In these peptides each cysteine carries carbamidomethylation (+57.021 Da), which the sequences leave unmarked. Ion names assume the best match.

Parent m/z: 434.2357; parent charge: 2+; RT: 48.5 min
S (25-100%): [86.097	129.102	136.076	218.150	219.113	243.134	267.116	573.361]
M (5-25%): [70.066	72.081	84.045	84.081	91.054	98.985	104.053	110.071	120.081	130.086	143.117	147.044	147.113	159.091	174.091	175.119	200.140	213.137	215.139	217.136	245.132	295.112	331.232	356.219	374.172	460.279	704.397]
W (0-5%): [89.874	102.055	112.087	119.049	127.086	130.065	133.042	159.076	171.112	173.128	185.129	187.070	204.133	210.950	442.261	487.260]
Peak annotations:
  147.113 y1
  218.150 y2
  331.232 y3
  460.279 y4
  573.361 y5
  704.397 y6
  295.112 b2
  129.102 y1-H2O
  130.086 y1-NH3
  200.140 y2-H2O
  442.261 y4-H2O
  267.116 a2
  185.129 IA internal
  215.139 IE-CO internal
  217.136 MI-CO internal
  243.134 IE internal
  245.132 MI internal
  356.219 IEI internal
  374.172 MIE internal
  487.260 MIEI internal
  84.045 imm(E-H2O)
  84.081 imm(K-NH3)
  86.097 imm(L/I)
  102.055 imm(E)
  104.053 imm(M)
  136.076 imm(Y)
Rank 1: YMIEIAK (prob. 99%)
Calculated mass: 866.4572 Da | Share of listed intensity explained: 68% | Bonds covered: 6 of 6 | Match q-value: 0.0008 | Neutral mass: 866.457 Da | Residues the ladder does not order: none

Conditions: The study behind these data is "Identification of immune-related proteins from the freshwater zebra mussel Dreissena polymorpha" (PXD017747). Sample organism: Dreissena polymorpha. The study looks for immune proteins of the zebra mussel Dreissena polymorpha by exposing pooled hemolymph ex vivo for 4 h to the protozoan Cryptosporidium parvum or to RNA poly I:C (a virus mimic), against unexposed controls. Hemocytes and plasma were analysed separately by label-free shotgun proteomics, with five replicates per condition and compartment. The digest was prepared with trypsin. Note that the instrument was Q Exactive HF.